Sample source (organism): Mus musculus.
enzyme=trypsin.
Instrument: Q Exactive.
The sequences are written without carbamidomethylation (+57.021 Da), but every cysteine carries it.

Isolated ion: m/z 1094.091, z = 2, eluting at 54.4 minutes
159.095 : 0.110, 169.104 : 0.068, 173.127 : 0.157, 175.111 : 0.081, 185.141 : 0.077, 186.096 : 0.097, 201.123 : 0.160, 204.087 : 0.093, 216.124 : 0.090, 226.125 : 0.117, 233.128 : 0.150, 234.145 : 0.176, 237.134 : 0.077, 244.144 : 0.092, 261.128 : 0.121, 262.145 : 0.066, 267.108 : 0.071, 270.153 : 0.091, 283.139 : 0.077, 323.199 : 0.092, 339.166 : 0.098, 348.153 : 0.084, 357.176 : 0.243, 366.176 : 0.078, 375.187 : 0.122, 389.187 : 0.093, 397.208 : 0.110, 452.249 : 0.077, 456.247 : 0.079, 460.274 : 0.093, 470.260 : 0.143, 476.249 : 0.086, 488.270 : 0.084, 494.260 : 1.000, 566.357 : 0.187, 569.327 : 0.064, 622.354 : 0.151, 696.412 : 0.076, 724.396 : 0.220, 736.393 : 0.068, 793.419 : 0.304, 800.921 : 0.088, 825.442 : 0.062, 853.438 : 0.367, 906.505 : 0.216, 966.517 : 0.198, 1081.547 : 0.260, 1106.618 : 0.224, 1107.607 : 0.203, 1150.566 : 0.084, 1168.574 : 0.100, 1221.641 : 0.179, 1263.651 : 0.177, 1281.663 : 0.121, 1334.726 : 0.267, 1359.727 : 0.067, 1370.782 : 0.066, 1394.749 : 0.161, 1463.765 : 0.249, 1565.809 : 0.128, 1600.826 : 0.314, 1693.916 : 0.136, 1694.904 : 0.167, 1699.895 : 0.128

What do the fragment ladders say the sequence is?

Since the precursor at m/z 1094.091 has charge 2+, its neutral mass is 2186.167 Da.

y ladder (C-terminus first), start = water + proton (19.018):
y2 234.145: +215.127 = a gap that may be K + S (this step gives no order)
y3 397.208: +163.063 = Y
y4 494.260: +97.052 = P
y5 622.354: +128.094 = K
y6 736.393: +114.039 = N
y7 793.419: +57.026 = G
y8 906.505: +113.086 = L/I
y10 1106.618: +200.113 = a gap that may be L/I + S, or T + V (this step gives no order)
y11 1221.641: +115.023 = D
y12 1334.726: +113.085 = L/I
y13 1463.765: +129.039 = E
y14 1600.826: +137.061 = H
y15 1699.895: +99.069 = V
From the last y ion to the intact peptide (MH+): 487.28 = a stretch that the mass alone does not identify

Here is the b series, read from the N-terminus and starting from a proton (1.007):
b2 201.123: +200.116 = a gap that may be L/I + S, or T + V (this step gives no order)
b4 375.187: +174.064 = a gap consistent with S + S
b5 488.270: +113.083 = L/I
b7 724.396: +236.126 = a gap that may be H + V (this step gives no order)
b8 853.438: +129.042 = E
b9 966.517: +113.079 = L/I
b10 1081.547: +115.030 = D
b11 1168.574: +87.027 = S
b12 1281.663: +113.089 = L/I
b13 1394.749: +113.086 = L/I
b15 1565.809: +171.060 = a gap that may be G + N (this step gives no order)
b16 1693.916: +128.107 = K

Sequence with mass gaps: [gap 200.116][gap 174.064]LVHELDSLLGNKPY[gap 215.127]. I and L are not distinguished.

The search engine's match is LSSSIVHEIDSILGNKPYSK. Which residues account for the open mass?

200.116: LS, 200.116 by calculation
174.064: SS, 174.064 by calculation
215.127: SK, 215.127 by calculation
Whole peptide: calculated 2186.158 Da, measured 2186.167.

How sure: 99%
Assigned peaks:
173.127 → a2
201.123 → b2
234.145 → y2
237.134 → internal-VH
267.108 → internal-HE
348.153 → internal-PYS
357.176 → b4-H2O
366.176 → internal-VHE
375.187 → b4
397.208 → y3
460.274 → a5
470.260 → b5-H2O
476.249 → y4-H2O
488.270 → b5
494.260 → y4
569.327 → b6-H2O
622.354 → y5
724.396 → b7
736.393 → y6
793.419 → y7
800.921 → y14++
825.442 → a8
853.438 → b8
906.505 → y8
966.517 → b9
1081.547 → b10
1106.618 → y10
1150.566 → b11-H2O
1168.574 → b11
1221.641 → y11
1263.651 → b12-H2O
1281.663 → b12
1334.726 → y12
1394.749 → b13
1463.765 → y13
1565.809 → b15
1600.826 → y14
1693.916 → b16
1699.895 → y15